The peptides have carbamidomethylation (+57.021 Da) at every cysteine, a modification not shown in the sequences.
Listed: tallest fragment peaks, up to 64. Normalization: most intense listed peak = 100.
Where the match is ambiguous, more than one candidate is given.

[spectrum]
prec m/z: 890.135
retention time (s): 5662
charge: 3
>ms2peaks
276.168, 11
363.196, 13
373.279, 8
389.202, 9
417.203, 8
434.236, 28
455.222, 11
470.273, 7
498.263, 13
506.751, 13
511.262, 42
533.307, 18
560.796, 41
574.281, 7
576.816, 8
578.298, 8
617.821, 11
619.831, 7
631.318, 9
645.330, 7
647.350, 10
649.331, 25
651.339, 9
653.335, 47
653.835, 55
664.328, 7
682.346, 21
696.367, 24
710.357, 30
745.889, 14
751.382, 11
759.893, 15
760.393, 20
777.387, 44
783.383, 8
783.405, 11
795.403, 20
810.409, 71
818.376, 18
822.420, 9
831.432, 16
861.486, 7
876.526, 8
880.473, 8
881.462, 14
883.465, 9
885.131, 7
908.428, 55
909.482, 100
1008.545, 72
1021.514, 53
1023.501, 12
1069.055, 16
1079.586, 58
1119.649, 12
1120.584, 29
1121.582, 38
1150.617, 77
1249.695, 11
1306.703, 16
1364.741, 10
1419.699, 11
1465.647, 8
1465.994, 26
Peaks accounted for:
m/z 276.168: y2
m/z 363.196: y3
m/z 389.202: b7++
m/z 417.203: y4-NH3
m/z 434.236: y4
m/z 511.262: b9++
m/z 533.307: y5
m/z 560.796: b10++
m/z 578.298: b5
m/z 617.821: b11++
m/z 631.318: b6-H2O
m/z 649.331: b6
m/z 653.335: b12++
m/z 653.835: b12++ iso1
m/z 696.367: y6
m/z 710.357: b14++
m/z 751.382: b15-NH3++
m/z 759.893: b15++
m/z 760.393: b15++ iso1
m/z 777.387: b7
m/z 795.403: b16++
m/z 810.409: y7
m/z 822.420: b17-NH3++
m/z 880.473: b18++
m/z 908.428: b8
m/z 909.482: y8
m/z 1008.545: y9
m/z 1021.514: b9
m/z 1079.586: y10
m/z 1120.584: b10
m/z 1121.582: b10 iso1
m/z 1150.617: y11
m/z 1249.695: y12
m/z 1306.703: y13
m/z 1419.699: b14
Top candidate: HTPELAQMIVNAGGVAAVVNYVASTR - 99%
Monoisotopic mass: 2667.3803 Da
Matched intensity: 77%
Precursor neutral mass: 2667.383 Da

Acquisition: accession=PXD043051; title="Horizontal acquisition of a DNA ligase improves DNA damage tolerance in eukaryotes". Derived from Adineta vaga. Conditions of this sample: material: whole animal soluble protein extract. Digested with trypsin. These spectra were measured on timsTOF Pro.